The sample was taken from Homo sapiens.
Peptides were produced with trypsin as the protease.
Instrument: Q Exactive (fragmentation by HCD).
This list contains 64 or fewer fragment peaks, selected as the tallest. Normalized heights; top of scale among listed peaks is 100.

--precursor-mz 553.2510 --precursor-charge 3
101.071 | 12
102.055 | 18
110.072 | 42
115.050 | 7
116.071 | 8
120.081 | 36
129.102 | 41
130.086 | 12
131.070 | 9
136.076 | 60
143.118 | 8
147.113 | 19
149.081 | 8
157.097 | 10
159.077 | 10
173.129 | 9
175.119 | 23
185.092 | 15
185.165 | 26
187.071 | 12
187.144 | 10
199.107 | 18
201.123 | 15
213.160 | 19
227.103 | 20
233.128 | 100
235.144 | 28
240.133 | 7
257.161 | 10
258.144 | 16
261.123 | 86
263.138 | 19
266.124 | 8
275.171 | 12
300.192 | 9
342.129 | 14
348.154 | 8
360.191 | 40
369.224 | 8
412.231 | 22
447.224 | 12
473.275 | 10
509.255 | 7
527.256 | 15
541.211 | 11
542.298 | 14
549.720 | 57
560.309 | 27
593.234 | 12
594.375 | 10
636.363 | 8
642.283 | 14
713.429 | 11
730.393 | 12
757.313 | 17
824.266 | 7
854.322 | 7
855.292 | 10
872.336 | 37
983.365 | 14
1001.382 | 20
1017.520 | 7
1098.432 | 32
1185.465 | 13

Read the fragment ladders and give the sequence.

The precursor ion at m/z 553.2510 carries charge 3+, so its neutral mass is 1656.731 Da.

y ions in order from the C-terminus, measured from water plus a proton (19.018):
y1 147.113: +128.095 = K
y2 275.171: +128.058 = Q
y3 412.231: +137.060 = H
y4 527.256: +115.025 = D
y5 642.283: +115.027 = D
y6 757.313: +115.030 = D
y7 872.336: +115.023 = D
y8 1001.382: +129.046 = E
y9 1098.432: +97.050 = P
y10 1185.465: +87.033 = S
Delta (MH+ - last y): 472.27 = a gap, left open

b ladder (N-terminus first), start = proton (1.007):
b2 261.123: +260.116 = a gap (could be L/I + M(+15.99), or P + Y, in either order)
b3 360.191: +99.068 = V
b4 473.275: +113.084 = L/I
b5 560.309: +87.034 = S

Combined: <260.116>VLSPEDDDDHQK. These steps give only the mass of each gap. L stands for leucine or isoleucine, which have the same mass.

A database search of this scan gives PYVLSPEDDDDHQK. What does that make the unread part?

260.116 Da is PY, whose residues add up to 260.116.
Total: 1656.727 Da calculated, 1656.731 Da from the precursor.

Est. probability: 0.99
Assignments: immonium Q (101.071); immonium E (102.055); immonium H (110.072); y1-H2O+ (129.102); y1-NH3+ (130.086); immonium Y (136.076); y1+ (147.113); internal SP-CO (157.097); internal LS-CO (173.129); internal SP (185.092); internal VL-CO (185.165); internal PE-CO (199.107); internal LS (201.123); internal VL (213.160); internal PE (227.103); a2+ (233.128); internal YV-CO (235.144); y2-H2O+ (257.161); y2-NH3+ (258.144); b2+ (261.123); internal YV (263.138); internal HQ (266.124); y2+ (275.171); internal VLS (300.192); internal PED (342.129); b3+ (360.191); y3+ (412.231); b4+ (473.275); y4+ (527.256); y9-NH3++ (541.211); b5-H2O+ (542.298); y9++ (549.720); b5+ (560.309); y10++ (593.234); y5+ (642.283); y6+ (757.313); y7-H2O+ (854.322); y7+ (872.336); y8-H2O+ (983.365); y8+ (1001.382); y9+ (1098.432); y10+ (1185.465)